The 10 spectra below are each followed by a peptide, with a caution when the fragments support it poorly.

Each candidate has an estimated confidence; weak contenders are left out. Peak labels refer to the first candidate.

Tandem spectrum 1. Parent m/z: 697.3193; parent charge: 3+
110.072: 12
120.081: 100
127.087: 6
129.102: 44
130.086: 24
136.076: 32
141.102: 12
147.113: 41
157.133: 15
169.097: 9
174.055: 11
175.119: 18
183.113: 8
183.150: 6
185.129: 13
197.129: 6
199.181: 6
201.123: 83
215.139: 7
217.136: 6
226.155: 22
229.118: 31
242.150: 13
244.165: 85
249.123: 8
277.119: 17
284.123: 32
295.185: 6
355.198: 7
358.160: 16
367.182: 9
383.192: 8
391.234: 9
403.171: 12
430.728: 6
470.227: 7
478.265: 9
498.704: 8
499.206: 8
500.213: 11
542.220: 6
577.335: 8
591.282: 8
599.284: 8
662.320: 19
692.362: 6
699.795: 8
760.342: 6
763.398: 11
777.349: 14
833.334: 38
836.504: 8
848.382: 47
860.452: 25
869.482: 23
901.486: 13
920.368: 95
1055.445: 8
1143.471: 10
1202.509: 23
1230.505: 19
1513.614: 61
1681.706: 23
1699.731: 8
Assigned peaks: immonium F (120.081) | y_1-H2O (129.102) | y_1-NH3 (130.086) | immonium Y (136.076) | int. PA-CO (141.102) | y_1 (147.113) | int. PA (169.097) | int. PV (197.129) | a_2 (201.123) | y_2-H2O (226.155) | b_2 (229.118) | y_2 (244.165) | int. PAD (284.123) | b_3 (358.160) | int. PADV (383.192) | y_3 (391.234) | y_8++ (430.728) | int. PADVS (470.227) | y_4 (478.265) | y_5 (577.335) | y_6 (692.362) | y_13++ (760.342) | y_7 (763.398) | y_8 (860.452) | b_8 (920.368) | a_10 (1202.509) | b_10 (1230.505) | b_13 (1513.614) | b_15-H2O (1681.706)
Plausible peptides: {"DLEVNPVDYFPADVSFPK plus a calcium ion in place of two protons (+37.947 Da), site not determined": "90%"}

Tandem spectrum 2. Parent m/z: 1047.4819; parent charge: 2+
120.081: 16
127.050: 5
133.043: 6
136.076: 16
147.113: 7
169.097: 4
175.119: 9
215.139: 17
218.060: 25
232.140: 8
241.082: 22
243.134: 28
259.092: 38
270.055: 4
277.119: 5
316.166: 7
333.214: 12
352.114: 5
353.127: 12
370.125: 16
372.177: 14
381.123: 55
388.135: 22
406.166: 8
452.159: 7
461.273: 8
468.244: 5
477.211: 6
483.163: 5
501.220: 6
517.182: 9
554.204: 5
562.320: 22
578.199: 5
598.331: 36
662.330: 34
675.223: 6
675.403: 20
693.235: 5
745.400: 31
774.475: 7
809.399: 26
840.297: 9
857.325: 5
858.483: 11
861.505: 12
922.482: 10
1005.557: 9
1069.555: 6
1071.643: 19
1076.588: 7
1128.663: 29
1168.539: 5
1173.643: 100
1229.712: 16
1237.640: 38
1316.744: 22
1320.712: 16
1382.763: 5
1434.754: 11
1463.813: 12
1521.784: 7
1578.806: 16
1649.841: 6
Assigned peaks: immonium F (120.081) | a_1 (133.043) | immonium Y (136.076) | y_1 (175.119) | b_2 (218.060) | y_2 (232.140) | int. FPA (316.166) | a_3 (353.127) | b_3 (381.123) | b_4 (452.159) | b_6-H2O (578.199) | y_6-CH4SO (598.331) | y_6 (662.330) | b_7-NH3 (693.235) | y_7-CH4SO (745.400) | y_7 (809.399) | b_8-NH3 (840.297) | b_8 (857.325) | y_8-CH4SO (858.483) | y_8 (922.482) | y_9-CH4SO (1005.557) | y_9 (1069.555) | y_10-CH4SO (1076.588) | y_11-CH4SO (1173.643) | y_11 (1237.640) | y_12-CH4SO (1320.712) | y_13-CH4SO (1434.754) | y_14-CH4SO (1521.784) | y_15-CH4SO (1578.806) | y_16-CH4SO (1649.841)
Plausible peptides: {"C[+57.0215]GYAGSNFPAFIFPSM[+15.9949]VGR": "95%"}
Error: -0.3 ppm
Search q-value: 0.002

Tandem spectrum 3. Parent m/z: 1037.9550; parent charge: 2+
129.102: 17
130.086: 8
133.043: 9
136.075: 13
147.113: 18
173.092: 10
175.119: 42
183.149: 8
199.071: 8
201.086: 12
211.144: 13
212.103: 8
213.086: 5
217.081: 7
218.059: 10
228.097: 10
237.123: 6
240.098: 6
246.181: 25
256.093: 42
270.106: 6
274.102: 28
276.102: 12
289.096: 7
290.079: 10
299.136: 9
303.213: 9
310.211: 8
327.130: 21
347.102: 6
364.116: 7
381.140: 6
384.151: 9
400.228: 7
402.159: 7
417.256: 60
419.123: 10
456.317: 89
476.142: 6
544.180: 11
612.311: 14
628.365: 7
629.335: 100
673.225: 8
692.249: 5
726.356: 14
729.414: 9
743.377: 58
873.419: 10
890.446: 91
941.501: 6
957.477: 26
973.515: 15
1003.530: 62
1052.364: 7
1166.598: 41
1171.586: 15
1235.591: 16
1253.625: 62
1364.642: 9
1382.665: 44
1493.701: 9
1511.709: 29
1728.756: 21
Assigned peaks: immonium C(cam) (133.043) | immonium Y (136.075) | int. TA (173.092) | y_1 (175.119) | int. ES-H2O (199.071) | int. NP (212.103) | int. PD (213.086) | int. ES (217.081) | int. GC[+57.0215] (218.059) | b_3-H2O (256.093) | b_3 (274.102) | int. AGC[+57.0215] (289.096) | int. C[+57.0215]E (290.079) | y_2 (303.213) | b_4-H2O (327.130) | int. GC[+57.0215]E (347.102) | b_5-H2O (384.151) | y_3-NH3 (400.228) | b_5 (402.159) | y_3 (417.256) | int. C[+57.0215]EE (419.123) | int. GC[+57.0215]EE (476.142) | b_6-H2O (544.180) | y_5-NH3 (612.311) | y_5 (629.335) | b_7-H2O (673.225) | y_6-NH3 (726.356) | y_6 (743.377) | y_7-NH3 (873.419) | y_7 (890.446) | y_8 (1003.530) | b_10-H2O (1052.364) | y_9 (1166.598) | y_10 (1253.625) | y_11 (1382.665) | y_12-H2O (1493.701) | y_12 (1511.709) | y_14 (1728.756)
Plausible peptides: {"DGTAGC[+57.0215]EESYIFNPDNKR via the M+2 peak": "99%"}
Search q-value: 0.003

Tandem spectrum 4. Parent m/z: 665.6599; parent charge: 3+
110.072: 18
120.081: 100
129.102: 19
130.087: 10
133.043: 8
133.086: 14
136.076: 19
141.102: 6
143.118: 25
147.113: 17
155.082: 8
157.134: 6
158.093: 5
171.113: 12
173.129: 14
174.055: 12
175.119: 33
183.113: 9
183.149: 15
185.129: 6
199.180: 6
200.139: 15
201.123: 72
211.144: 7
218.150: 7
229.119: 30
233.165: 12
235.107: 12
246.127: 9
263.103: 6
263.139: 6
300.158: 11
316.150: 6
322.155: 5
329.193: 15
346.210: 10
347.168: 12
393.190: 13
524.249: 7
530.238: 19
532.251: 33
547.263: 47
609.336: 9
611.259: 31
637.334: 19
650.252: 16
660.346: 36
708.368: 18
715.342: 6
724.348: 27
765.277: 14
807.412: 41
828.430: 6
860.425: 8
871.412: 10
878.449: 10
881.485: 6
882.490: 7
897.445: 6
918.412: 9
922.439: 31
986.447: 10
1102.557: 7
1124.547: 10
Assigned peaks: immonium H (110.072) | immonium F (120.081) | a_2 (143.118) | y_1-NH3 (158.093) | b_2 (171.113) | y_1 (175.119) | b_3 (300.158) | int. SLD (316.150) | y_2 (322.155) | y_3-CH4SO (329.193) | y_3 (393.190) | b_5 (524.249) | y_4-CH4SO (547.263) | a_6 (609.336) | y_4 (611.259) | b_6 (637.334) | y_5-CH4SO (660.346) | b_7 (708.368) | y_5 (724.348) | y_6-CH4SO (807.412) | y_6 (871.412) | b_9-H2O (878.449) | y_7-CH4SO (922.439) | y_7 (986.447) | b_11 (1124.547)
Plausible peptides: {"GLESHLATSLDFLW[+31.9898]AM[+15.9949]R": "90%"}
Error: +0.6 ppm
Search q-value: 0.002

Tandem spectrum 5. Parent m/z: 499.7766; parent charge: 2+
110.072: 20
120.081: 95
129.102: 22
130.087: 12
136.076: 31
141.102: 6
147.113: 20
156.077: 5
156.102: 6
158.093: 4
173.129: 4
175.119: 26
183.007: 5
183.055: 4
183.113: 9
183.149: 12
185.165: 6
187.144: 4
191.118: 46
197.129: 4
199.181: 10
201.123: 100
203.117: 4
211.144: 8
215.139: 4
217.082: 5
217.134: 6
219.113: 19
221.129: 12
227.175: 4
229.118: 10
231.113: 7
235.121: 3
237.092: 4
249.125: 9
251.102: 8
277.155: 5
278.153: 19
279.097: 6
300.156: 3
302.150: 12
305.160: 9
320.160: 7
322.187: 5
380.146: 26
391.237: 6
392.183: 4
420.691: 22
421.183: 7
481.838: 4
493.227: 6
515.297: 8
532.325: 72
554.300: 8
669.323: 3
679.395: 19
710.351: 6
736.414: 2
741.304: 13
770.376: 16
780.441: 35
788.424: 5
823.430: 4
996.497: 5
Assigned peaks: immonium F (120.081) | y_1-NH3 (158.093) | y_1 (175.119) | int. PI-CO (183.149) | a_2 (191.118) | int. PI (211.144) | b_2 (219.113) | int. FT-CO (221.129) | int. FT-H2O (231.113) | int. FT (249.125) | b_3-H2O (302.150) | y_2-NH3 (305.160) | b_3 (320.160) | y_2 (322.187) | y_4-NH3 (515.297) | y_4 (532.325) | y_5 (679.395) | y_6 (780.441)
Plausible peptides: {"AFTFPIFR": "99%"}
Error: +0.1 ppm
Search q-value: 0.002

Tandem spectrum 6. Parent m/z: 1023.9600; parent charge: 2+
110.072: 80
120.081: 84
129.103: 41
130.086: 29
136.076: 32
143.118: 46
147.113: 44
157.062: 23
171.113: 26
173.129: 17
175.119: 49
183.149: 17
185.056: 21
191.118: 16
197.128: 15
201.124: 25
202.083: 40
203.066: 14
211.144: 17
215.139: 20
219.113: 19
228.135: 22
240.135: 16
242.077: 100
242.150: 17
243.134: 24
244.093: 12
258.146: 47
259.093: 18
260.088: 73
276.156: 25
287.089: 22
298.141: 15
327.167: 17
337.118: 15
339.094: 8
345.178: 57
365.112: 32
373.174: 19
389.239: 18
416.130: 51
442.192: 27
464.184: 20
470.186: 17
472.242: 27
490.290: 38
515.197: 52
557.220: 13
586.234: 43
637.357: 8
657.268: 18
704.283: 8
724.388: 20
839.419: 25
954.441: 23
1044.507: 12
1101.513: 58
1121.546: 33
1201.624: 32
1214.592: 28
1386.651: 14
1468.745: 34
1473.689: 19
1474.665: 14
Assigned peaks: immonium F (120.081) | y_1-H2O (129.103) | y_1-NH3 (130.086) | y_1 (147.113) | b_2-H2O (185.056) | b_2 (203.066) | b_3-H2O (242.077) | y_2-H2O (258.146) | b_3 (260.088) | y_2 (276.156) | a_4 (345.178) | b_4 (373.174) | y_3 (389.239) | b_5-NH3 (470.186) | y_4 (490.290) | b_6-NH3 (557.220) | y_5 (637.357) | y_6 (724.388) | y_7 (839.419) | y_8 (954.441) | y_9 (1101.513) | y_10 (1214.592) | y_12 (1386.651) | y_13 (1473.689)
Plausible peptides: {"N[+0.9840]SGINSSGDIFDDSFTIEK": "45%", "N[+0.9840]SGINSSGDIFDDSFTLEK": "45%"}
Mass alone cannot separate the I and L versions.

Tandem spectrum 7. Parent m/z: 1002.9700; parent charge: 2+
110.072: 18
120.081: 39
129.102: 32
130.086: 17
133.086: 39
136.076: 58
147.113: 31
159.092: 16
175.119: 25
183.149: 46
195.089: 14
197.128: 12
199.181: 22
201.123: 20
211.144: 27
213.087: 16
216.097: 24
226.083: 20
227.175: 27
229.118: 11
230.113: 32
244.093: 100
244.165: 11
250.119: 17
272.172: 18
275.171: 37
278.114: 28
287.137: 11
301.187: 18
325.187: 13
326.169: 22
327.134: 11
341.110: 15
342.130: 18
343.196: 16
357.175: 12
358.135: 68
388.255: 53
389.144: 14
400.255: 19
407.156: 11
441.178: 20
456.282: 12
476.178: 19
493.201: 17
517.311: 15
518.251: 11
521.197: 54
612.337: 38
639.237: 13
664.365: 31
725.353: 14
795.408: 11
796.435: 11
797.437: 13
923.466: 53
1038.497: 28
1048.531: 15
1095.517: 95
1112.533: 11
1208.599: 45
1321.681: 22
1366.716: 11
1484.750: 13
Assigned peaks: immonium F (120.081) | y_1-H2O (129.102) | y_1-NH3 (130.086) | immonium Y (136.076) | y_1 (147.113) | int. LL-CO (199.181) | y_2-NH3 (201.123) | a_2 (216.097) | b_2-H2O (226.083) | int. LL (227.175) | b_2 (244.093) | int. NY-CO (250.119) | y_3 (275.171) | int. NY (278.114) | int. YY (327.134) | b_3-NH3 (341.110) | b_3 (358.135) | y_4 (388.255) | int. ENY-H2O (389.144) | int. ENY (407.156) | int. NYY (441.178) | a_4 (493.201) | b_4 (521.197) | y_6 (664.365) | y_7 (795.408) | y_9 (923.466) | y_10 (1038.497) | y_11 (1095.517) | y_12 (1208.599) | y_13 (1321.681) | y_14 (1484.750)
Plausible peptides: {"NENYYLLGN[+0.9840]GAMFELGAK": "99%"}
Error: -2.2 ppm
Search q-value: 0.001

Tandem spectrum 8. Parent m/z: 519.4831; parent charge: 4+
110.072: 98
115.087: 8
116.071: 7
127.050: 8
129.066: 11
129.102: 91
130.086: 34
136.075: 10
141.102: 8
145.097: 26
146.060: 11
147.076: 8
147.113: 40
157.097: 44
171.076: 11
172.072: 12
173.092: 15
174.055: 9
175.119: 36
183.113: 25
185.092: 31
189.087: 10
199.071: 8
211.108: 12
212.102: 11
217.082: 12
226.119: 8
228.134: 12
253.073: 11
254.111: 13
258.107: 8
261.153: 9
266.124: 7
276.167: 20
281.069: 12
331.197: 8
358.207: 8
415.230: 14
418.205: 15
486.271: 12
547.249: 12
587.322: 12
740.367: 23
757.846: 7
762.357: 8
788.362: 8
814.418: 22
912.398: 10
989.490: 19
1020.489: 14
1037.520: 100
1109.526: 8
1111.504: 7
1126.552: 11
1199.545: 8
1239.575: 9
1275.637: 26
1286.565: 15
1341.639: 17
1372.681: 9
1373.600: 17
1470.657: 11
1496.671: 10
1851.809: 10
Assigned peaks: immonium H (110.072) | y_1-H2O (129.102) | y_1-NH3 (130.086) | y_1 (147.113) | b_2-H2O (211.108) | int. AGP (226.119) | y_2 (261.153) | y_3 (358.207) | y_4 (415.230) | y_8-NH3++ (418.205) | y_5 (486.271) | y_6 (587.322) | y_9 (989.490) | y_10-NH3 (1109.526) | y_10 (1126.552) | y_12 (1341.639)
Plausible peptides: {"LN[+0.9840]GDM[+15.9949]WSQHHQHTAGPNK": "65%", "LNGDM[+15.9949]WSQ[+0.9840]HHQHTAGPNK": "20%", "something else": "15%"}
Protein: Protein Gawky isoform X1 (LOC118264424, A0A2H1WL85)
Residues: 563-580

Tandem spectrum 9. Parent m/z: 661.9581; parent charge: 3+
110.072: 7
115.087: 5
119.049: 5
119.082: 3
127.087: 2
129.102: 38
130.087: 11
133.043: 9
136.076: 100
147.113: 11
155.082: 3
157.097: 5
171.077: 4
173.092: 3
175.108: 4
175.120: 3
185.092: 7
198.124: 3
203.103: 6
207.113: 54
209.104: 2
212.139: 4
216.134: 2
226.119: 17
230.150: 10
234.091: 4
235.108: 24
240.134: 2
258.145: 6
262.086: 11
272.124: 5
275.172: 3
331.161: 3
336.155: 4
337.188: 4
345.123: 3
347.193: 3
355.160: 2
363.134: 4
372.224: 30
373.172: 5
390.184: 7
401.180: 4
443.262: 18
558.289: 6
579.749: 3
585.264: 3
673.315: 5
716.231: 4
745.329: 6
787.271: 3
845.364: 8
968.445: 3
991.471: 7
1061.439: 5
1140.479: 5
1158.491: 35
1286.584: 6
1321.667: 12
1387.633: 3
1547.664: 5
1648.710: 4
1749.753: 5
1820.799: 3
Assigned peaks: y_1-H2O (129.102) | y_1-NH3 (130.087) | immonium C(cam) (133.043) | immonium Y (136.076) | y_1 (147.113) | int. AT-H2O (155.082) | int. PS-CO (157.097) | int. AT (173.092) | int. TT-CO (175.108) | int. PS (185.092) | int. PQ-CO (198.124) | int. TT (203.103) | a_2 (207.113) | int. TK-H2O (212.139) | int. PQ (226.119) | int. TK (230.150) | int. TC[+57.0215]-CO (234.091) | b_2 (235.108) | y_2-NH3 (258.145) | int. TC[+57.0215] (262.086) | y_2 (275.172) | b_3 (336.155) | int. TTC[+57.0215]-H2O (345.123) | int. TTC[+57.0215] (363.134) | y_3 (372.224) | int. C[+57.0215]TK (390.184) | y_4 (443.262) | y_5 (558.289) | y_11++ (579.749) | y_6 (673.315) | y_8 (845.364) | y_10 (1061.439) | y_11-H2O (1140.479) | y_11 (1158.491) | y_12 (1286.584) | y_13 (1387.633) | y_14 (1547.664) | y_15 (1648.710) | y_16 (1749.753) | y_17 (1820.799)
Plausible peptides: {"YATTC[+57.0215]TKPSEGDDDAPQK": "99%"}
Error: -0.1 ppm
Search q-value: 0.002

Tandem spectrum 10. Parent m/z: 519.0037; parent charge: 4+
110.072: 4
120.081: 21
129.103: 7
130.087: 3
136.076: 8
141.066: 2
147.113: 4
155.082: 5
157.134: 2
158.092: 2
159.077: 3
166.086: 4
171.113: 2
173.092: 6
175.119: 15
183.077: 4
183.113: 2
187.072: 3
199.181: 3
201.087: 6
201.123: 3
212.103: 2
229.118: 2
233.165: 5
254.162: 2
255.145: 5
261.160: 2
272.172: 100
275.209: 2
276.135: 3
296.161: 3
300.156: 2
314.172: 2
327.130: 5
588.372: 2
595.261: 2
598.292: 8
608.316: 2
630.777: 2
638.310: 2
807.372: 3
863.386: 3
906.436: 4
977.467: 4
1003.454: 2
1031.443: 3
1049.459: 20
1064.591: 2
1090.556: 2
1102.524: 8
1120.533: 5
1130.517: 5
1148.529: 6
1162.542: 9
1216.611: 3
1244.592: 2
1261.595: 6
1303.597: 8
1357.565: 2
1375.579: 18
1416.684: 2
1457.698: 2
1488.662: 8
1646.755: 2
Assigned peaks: y_1-NH3 (158.092) | int. LG (171.113) | a_2 (173.092) | y_1 (175.119) | b_2-H2O (183.077) | b_2 (201.087) | int. PN (212.103) | y_2-H2O (254.162) | y_2-NH3 (255.145) | y_2 (272.172) | b_3-H2O (296.161) | b_3 (314.172) | int. DPN (327.130) | y_5 (598.292) | b_11-H2O (1031.443) | b_11 (1049.459) | a_12 (1120.533) | b_12-H2O (1130.517) | b_12 (1148.529) | b_13-NH3 (1244.592) | b_15-H2O (1457.698) | y_16 (1646.755)
Plausible peptides: {"EALLGEAQAGAVIVDPNDPR + a calcium ion in place of two protons (+37.947 Da) (site open)": "40%", "something else": "60%"}

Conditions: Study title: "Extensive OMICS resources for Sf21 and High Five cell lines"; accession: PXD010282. Species listed for the study: Spodoptera frugiperda and Trichoplusia ni. Cleavage enzyme: trypsin. Peaks come from MaxQuant's processed lists, in which most multiply charged fragments are given as 1+.